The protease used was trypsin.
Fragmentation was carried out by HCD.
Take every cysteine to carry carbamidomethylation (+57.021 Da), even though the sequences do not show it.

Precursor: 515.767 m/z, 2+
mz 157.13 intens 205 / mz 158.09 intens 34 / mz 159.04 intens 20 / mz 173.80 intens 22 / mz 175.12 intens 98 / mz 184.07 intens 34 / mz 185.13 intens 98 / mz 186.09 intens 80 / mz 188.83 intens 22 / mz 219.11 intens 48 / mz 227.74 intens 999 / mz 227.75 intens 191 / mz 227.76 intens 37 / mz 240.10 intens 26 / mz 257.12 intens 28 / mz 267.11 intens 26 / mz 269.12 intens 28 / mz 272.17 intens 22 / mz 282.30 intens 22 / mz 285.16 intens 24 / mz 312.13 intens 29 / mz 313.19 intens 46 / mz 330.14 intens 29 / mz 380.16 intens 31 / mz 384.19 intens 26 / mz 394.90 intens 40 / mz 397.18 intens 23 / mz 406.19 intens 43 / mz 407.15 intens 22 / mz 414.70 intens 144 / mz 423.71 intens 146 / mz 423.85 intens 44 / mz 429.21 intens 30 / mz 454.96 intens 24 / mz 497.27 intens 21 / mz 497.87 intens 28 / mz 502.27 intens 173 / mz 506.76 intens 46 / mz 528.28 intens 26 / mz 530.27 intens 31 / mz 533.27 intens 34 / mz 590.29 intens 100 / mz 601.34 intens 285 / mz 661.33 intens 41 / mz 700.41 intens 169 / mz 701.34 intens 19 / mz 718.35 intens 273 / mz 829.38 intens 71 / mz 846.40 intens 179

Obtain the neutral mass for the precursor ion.
The neutral mass is 1029.519 Da, from (m/z − 1.00728) × 2.

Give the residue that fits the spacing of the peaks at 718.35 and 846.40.
Gap 128.05: glutamine (Q), residue mass 128.06.

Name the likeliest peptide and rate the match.
AIQGAGTQER (prob. 99%)

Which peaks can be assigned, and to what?
m/z 175.12: y1 +R
m/z 533.27: y4 +TQE
m/z 590.29: y5 +G
m/z 661.33: y6 +A
m/z 718.35: y7 +G
m/z 846.40: y8 +Q
m/z 423.71: y8(2+)
m/z 185.13: b2 +AI
m/z 313.19: b3 +Q
m/z 158.09: y1-NH3
m/z 829.38: y8-NH3
m/z 414.70: y8-H2O(2+)
m/z 157.13: a2
m/z 506.76: prec-H2O(2+)
m/z 186.09: GAG internal
m/z 257.12: QGA internal
Another precursor seems to contribute: GSGQVVAQQR (2+), giving b4 330.14, b5 429.21, y4 502.27, b6 528.28, y5 601.34, y6 700.41